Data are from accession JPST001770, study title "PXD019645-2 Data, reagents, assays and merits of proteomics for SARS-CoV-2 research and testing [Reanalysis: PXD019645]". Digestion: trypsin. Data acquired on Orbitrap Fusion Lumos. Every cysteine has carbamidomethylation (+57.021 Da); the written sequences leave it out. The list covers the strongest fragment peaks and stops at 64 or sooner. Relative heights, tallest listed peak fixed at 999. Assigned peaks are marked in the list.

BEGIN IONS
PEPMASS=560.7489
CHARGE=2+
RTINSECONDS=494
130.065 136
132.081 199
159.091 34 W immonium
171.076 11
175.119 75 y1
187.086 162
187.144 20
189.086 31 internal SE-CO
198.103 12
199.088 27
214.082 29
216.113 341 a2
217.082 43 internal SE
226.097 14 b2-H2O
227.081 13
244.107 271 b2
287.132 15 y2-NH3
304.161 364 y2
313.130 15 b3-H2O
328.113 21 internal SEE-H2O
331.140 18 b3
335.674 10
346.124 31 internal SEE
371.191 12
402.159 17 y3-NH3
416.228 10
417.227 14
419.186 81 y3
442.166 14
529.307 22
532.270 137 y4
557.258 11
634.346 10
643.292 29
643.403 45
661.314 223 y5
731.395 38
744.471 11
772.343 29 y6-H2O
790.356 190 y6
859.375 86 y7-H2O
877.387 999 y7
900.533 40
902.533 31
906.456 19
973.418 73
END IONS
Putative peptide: GWSEELDER (prob. 99%)
Modified residues: none
Calculated monoisotopic mass: 1119.4833 Da
Share of listed intensity explained: 75%
Observed mass: 1119.483 Da
Order not shown by the fragments: G1-W2